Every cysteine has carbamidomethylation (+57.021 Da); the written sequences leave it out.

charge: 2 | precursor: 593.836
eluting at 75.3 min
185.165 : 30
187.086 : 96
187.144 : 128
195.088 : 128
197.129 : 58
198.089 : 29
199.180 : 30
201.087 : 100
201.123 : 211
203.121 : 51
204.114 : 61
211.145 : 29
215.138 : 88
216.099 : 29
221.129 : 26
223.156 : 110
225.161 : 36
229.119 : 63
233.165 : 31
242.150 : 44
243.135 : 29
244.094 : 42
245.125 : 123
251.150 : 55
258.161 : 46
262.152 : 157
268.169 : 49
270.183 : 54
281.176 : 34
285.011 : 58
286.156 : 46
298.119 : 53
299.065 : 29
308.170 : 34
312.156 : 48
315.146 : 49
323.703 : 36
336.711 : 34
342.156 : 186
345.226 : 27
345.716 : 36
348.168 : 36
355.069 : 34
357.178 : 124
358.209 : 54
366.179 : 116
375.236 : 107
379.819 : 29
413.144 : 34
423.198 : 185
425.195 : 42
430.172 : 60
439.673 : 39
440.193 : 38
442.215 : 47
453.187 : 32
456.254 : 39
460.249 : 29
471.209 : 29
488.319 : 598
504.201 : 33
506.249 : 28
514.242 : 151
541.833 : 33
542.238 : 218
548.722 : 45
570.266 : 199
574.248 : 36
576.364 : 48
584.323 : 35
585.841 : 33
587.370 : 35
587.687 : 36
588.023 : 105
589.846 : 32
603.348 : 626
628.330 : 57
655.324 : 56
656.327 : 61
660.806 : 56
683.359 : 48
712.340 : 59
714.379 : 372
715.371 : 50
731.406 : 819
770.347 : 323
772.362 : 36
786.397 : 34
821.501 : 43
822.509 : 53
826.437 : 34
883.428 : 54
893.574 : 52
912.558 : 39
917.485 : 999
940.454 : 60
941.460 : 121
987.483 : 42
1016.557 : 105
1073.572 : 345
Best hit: LGVWQDILSR
Reliability: 0.99
Mods: none; Elemental formula: C54H87N15O15; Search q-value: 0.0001; Neutral mass: 1185.657 Da; Order not fixed by the main ion series: S9-R10
Fragment assignments:
* 201.12 = internal-LS
* 216.10 = internal-QD-CO
* 229.12 = internal-DI
* 244.09 = internal-QD
* 245.13 = y2-NH3
* 258.16 = internal-VW-CO
* 262.15 = y2
* 270.18 = b3
* 286.16 = internal-VW
* 315.15 = internal-WQ
* 357.18 = internal-QDI
* 358.21 = y3-NH3
* 375.24 = y3
* 430.17 = internal-WQD
* 456.25 = b4
* 488.32 = y4
* 584.32 = b5
* 603.35 = y5
* 714.38 = y6-NH3
* 731.41 = y6
* 917.49 = y7
* 1016.56 = y8
* 1073.57 = y9

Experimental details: Experimental condition: organism: Escherichia coli prey with Bdellovibrio bacteriovorus predator; strain: B. bacteriovorus HD100 Δbd0875 on E. coli S17-1; material: empty bdelloplasts enriched by Percoll gradient; genotype: predator deletion of bd0875 (MIDAS adhesin). Enzyme: trypsin. Acquired on Q Exactive with HCD.